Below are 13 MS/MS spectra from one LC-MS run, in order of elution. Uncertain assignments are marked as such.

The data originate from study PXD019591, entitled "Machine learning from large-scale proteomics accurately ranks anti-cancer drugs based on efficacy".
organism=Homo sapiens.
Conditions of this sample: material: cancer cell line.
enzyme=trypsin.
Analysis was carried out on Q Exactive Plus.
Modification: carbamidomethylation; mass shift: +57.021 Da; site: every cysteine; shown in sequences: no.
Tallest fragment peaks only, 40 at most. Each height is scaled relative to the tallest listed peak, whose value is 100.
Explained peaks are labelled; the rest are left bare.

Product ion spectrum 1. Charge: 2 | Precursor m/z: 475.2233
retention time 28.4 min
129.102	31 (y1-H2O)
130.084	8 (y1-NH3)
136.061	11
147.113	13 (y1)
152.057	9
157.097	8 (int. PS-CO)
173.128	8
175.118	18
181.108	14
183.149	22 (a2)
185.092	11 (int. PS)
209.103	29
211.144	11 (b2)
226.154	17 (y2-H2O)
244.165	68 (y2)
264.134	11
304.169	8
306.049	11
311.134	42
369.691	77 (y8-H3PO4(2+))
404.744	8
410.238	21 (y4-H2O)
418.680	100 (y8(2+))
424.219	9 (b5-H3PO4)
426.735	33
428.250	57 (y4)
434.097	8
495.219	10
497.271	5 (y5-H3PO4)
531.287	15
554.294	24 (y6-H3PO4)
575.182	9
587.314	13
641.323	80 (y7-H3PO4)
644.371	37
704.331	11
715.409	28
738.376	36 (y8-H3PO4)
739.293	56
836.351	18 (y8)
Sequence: LPSGS(+79.97)PSPK
Probability: 95%
Measured neutral mass: 948.432 Da | Order not fixed by the main ion series: S3-S5, P6-S7

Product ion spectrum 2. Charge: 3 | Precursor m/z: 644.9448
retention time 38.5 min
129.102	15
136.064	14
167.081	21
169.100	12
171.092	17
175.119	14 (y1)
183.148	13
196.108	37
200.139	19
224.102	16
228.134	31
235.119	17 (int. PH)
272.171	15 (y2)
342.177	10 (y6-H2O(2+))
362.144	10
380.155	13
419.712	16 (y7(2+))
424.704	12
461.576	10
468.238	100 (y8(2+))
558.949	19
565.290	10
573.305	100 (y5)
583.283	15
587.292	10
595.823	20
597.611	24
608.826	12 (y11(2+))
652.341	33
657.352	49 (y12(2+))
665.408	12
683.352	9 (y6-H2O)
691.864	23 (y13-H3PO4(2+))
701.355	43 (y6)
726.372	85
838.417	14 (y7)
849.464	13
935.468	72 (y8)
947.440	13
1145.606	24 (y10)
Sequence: TS(+79.97)PSS(+79.97)PAPLPHQEATPR
Probability: 80%
Runners-up: TSPS(+79.97)S(+79.97)PAPLPHQEATPR (10%); T(+79.97)SPSS(+79.97)PAPLPHQEATPR (5%)
Same sequence; the site is what is uncertain.
Measured neutral mass: 1931.813 Da

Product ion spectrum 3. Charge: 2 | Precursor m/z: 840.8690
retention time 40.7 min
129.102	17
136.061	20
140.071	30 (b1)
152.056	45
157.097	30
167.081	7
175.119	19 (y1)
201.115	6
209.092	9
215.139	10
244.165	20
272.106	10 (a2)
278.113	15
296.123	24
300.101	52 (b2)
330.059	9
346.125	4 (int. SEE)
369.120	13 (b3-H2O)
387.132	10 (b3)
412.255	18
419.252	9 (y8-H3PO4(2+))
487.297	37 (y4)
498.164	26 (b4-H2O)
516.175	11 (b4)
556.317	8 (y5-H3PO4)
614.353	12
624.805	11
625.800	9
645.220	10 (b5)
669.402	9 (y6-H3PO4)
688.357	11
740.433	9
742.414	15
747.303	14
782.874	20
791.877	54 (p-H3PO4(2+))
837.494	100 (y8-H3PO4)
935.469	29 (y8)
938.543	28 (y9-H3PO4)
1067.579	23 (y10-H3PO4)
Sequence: (+42.01)-PCSEETPAIS(+79.97)PSKR
Probability: 99%
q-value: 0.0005 | Measured neutral mass: 1679.723 Da | Order not fixed by the main ion series: P7-S10, P11-K13

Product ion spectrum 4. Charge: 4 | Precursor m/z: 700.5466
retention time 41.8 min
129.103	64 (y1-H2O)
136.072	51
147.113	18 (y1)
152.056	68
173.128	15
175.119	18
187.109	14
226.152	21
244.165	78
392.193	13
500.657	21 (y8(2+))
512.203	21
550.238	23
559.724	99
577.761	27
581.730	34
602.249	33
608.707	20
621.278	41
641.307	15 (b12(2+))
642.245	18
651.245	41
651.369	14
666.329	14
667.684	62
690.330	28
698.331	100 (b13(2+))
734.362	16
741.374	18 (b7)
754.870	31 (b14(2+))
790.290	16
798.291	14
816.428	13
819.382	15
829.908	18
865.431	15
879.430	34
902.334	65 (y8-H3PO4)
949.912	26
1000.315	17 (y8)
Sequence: AGIPQHHPPM(+15.99)AQNLQYPDDS(+79.97)DDEK
Probability: 90%
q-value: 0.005 | Measured neutral mass: 2798.157 Da | Order not fixed by the main ion series: A1-H7, P8-Q12, Q15-Y16, P17-E23

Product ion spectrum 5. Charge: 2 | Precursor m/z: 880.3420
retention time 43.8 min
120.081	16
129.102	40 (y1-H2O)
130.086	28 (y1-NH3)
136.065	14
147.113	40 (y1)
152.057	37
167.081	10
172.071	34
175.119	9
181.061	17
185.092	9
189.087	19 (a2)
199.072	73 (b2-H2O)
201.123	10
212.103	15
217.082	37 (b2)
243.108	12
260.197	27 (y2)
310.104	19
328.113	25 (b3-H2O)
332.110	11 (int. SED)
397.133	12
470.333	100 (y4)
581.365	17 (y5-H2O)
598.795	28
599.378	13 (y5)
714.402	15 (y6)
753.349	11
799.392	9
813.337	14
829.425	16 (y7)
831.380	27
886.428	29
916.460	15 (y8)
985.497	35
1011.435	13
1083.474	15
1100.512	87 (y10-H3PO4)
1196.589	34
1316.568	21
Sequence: ESESEDS(+79.97)SDDEPLIK
Probability: 95%
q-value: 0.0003 | Measured neutral mass: 1758.669 Da | Order not fixed by the main ion series: E1-S2, E3-S7, P12-L13

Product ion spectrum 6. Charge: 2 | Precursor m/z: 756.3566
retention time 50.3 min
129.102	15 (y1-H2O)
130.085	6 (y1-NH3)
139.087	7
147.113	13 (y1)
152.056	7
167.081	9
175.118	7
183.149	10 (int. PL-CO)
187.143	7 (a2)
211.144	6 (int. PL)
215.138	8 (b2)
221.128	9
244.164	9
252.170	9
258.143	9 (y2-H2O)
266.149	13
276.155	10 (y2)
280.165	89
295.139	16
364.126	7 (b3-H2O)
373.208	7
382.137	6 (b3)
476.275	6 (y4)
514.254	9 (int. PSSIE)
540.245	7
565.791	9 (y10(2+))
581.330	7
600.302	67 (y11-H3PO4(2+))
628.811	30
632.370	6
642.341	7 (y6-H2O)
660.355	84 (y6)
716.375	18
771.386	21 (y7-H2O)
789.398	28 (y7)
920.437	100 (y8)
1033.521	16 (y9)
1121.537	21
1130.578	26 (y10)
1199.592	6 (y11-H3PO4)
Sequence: ITS(+79.97)PLMEPSSIEK
Probability: 99%
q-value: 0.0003 | Measured neutral mass: 1510.699 Da | Order not fixed by the main ion series: I1-T2, P8-S9, S10-I11

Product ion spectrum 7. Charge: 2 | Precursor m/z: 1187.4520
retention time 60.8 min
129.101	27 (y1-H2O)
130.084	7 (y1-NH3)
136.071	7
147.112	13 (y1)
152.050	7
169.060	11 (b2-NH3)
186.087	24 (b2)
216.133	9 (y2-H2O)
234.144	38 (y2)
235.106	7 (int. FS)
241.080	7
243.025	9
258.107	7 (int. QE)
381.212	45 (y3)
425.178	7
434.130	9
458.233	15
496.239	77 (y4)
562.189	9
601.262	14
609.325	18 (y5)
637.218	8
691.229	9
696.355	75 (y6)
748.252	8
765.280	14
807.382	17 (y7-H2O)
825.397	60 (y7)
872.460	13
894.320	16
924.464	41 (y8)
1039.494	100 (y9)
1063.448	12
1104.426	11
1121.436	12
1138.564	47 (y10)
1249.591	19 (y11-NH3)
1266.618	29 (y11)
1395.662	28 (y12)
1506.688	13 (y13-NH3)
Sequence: GQES(+79.97)S(+79.97)SDQEQVDVESIDFSK
Probability: 55%
Runners-up: GQESS(+79.97)S(+79.97)DQEQVDVESIDFSK (25%); GQES(+79.97)SS(+79.97)DQEQVDVESIDFSK (20%)
Same sequence; the site is what is uncertain.
Measured neutral mass: 2372.889 Da

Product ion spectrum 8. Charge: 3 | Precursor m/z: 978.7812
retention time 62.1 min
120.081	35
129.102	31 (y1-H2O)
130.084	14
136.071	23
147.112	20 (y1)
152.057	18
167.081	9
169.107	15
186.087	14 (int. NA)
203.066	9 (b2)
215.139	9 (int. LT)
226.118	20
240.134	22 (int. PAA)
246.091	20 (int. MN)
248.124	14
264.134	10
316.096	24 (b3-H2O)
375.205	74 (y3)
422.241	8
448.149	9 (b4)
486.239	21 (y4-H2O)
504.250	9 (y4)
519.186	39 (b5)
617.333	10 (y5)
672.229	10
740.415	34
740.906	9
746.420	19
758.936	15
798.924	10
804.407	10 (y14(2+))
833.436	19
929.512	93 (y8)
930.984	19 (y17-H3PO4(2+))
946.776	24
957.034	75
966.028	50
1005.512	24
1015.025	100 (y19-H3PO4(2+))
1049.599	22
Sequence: DSMNATSTPAALS(+79.97)PSVLTT(+79.97)PSKIEPMK
Probability: 40%
Runners-up: DSMNATSTPAALS(+79.97)PS(+79.97)VLTTPSKIEPMK (25%); DSMNATSTPAALS(+79.97)PSVLT(+79.97)TPSKIEPMK (20%); none of these (15%)
Same sequence; the site is what is uncertain.
Measured neutral mass: 2933.322 Da

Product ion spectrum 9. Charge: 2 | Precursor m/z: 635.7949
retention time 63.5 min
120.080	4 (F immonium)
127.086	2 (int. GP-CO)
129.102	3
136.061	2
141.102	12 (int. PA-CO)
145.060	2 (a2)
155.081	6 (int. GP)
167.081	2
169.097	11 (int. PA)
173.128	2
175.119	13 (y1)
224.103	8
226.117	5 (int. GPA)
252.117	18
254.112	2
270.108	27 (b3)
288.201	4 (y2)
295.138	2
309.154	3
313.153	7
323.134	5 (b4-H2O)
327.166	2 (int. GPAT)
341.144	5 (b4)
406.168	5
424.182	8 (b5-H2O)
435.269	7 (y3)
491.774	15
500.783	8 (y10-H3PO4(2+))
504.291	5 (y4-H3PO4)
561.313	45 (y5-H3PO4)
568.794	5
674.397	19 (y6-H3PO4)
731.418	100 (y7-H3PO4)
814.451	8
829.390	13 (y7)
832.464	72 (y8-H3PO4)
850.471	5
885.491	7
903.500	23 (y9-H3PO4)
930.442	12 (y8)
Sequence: DGPATGLGS(+79.97)FLR
Probability: 99%
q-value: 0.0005 | Measured neutral mass: 1269.575 Da | Order not fixed by the main ion series: D1-P3, G6-S9

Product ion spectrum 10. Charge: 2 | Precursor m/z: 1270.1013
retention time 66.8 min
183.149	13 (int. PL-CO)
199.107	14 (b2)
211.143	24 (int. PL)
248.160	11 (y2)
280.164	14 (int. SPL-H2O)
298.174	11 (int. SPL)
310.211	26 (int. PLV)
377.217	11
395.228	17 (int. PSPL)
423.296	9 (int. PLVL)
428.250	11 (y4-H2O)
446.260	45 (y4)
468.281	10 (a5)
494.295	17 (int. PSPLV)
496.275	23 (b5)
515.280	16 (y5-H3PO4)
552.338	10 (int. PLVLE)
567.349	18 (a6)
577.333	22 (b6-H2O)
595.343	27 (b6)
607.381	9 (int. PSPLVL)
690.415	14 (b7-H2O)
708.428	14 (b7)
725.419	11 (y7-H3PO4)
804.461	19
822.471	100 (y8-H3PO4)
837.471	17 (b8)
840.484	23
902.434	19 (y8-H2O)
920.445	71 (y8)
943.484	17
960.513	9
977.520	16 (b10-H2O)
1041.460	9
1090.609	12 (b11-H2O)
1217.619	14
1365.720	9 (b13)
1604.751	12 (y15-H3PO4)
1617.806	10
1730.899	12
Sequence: TPSPLVLEGTIEQSS(+79.97)PPLS(+79.97)PTTK
Probability: 85%
Runners-up: TPSPLVLEGTIEQS(+79.97)SPPLS(+79.97)PTTK (5%)
Same sequence; the site is what is uncertain.
Measured neutral mass: 2538.188 Da | Order not fixed by the main ion series: T1-P2, S3-L5, G9-Q13, S14-S15, P16-S19, P20-T21, T22-K23

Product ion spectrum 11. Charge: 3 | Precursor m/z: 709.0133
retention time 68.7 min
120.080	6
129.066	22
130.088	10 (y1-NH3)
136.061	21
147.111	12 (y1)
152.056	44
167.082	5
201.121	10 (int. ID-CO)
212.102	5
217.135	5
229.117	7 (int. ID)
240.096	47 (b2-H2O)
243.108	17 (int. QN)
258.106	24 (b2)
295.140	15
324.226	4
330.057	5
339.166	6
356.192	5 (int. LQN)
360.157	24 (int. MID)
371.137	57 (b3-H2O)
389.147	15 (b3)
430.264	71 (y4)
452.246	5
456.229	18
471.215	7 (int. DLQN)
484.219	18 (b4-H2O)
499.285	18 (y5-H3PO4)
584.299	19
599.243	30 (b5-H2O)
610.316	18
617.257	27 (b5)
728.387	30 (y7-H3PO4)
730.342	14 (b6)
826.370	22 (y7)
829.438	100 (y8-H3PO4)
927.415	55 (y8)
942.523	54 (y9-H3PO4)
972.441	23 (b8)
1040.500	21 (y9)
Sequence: EQMIDLQNLLTTQS(+79.97)PSVK
Probability: 98%
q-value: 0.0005 | Measured neutral mass: 2124.018 Da | Order not fixed by the main ion series: E1-Q2, I4-D5, Q7-N8, T12-S14, P15-V17

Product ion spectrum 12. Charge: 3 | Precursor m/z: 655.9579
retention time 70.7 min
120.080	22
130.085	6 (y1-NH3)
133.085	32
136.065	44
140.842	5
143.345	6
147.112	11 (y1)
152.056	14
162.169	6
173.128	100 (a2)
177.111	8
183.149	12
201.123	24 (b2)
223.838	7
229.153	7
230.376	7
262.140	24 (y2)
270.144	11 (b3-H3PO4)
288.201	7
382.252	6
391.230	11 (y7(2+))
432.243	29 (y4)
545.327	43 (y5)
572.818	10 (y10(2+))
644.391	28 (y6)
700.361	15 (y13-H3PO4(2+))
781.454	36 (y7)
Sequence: SLS(+79.97)TS(+79.97)GESLYHVLGLDK
Probability: 60%
Runners-up: SLS(+79.97)TSGES(+79.97)LYHVLGLDK (15%); SLST(+79.97)S(+79.97)GESLYHVLGLDK (10%); S(+79.97)LSTS(+79.97)GESLYHVLGLDK (5%)
Same sequence; the site is what is uncertain.
Measured neutral mass: 1964.852 Da

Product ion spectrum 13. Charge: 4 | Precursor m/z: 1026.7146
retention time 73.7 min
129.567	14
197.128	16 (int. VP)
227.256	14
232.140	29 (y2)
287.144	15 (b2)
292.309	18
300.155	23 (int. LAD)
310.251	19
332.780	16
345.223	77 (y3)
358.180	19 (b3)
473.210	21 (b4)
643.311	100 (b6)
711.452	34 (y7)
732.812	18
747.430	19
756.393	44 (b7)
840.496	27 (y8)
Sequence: (+42.01)-MLADLGLIGTIGEDDEVPVEPESDS(+79.97)GDEEEEGPIVLGR
Probability: 20%
Runners-up: (+42.01)-MLADLGLIGTIGEDDEVPVEPES(+79.97)DSGDEEEEGPIVLGR (20%); (+42.01)-MLADLGLIGT(+79.97)IGEDDEVPVEPESDSGDEEEEGPIVLGR (15%); none of these (45%)
Same sequence; the site is what is uncertain.
Measured neutral mass: 4102.829 Da